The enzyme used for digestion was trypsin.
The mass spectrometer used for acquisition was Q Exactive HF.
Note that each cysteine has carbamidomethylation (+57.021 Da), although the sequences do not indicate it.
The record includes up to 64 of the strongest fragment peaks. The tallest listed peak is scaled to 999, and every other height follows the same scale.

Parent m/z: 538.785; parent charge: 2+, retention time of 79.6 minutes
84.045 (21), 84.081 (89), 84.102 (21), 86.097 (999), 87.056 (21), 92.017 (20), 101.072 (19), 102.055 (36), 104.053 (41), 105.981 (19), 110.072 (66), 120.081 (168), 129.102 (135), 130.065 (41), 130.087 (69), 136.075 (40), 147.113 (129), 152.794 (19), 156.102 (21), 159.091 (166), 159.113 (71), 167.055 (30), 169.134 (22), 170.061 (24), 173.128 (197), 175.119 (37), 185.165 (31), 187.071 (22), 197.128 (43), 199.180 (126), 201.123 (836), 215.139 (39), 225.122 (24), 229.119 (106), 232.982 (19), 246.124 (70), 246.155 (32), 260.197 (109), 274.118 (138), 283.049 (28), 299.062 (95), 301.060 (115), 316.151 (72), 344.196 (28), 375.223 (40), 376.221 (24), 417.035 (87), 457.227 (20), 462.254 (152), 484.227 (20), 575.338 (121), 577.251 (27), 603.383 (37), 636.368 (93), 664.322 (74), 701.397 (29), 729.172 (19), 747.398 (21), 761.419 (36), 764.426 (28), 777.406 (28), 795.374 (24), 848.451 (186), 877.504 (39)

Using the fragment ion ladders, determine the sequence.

For the precursor at m/z 538.785 in charge state 2+, the neutral mass is 1075.555 Da.

The y ladder begins at 19.018 (water plus a proton) and is read from the C-terminus:
y1 147.113: +128.095 = K
y2 260.197: +113.084 = L/I
y3 375.223: +115.026 = D
y4 462.254: +87.031 = S
y5 575.338: +113.084 = L/I
y6 761.419: +186.081 = W
y7 848.451: +87.032 = S
Delta mass, final y ion to intact peptide (MH+): 228.11 = a gap that fits D + L/I, or E + V, or M + P (order open)

Starting from a proton (1.007), the b series reads from the N-terminus:
b2 229.119: +228.112 = a gap that fits D + L/I, or E + V, or M + P (order open)
b3 316.151: +87.032 = S

Together the steps give <gap 228.112>SWLSDLK, with each open stretch written as its mass. Leu and Ile weigh the same, so both are written L.

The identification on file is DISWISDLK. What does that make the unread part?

DI weighs 228.111, for the gap of 228.112.
The whole peptide comes to 1075.555 Da, against 1075.555 measured.

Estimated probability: 99%
Peaks accounted for: 84.081 Imm-K-NH3, 86.097 Imm-L/I, 129.102 y1-H2O, 130.087 y1-NH3, 147.113 y1, 159.091 Imm-W, 201.123 a2, 229.119 b2, 246.124 internal-SW-CO, 260.197 y2, 274.118 internal-SW, 316.151 b3, 375.223 y3, 462.254 y4, 575.338 y5, 761.419 y6, 848.451 y7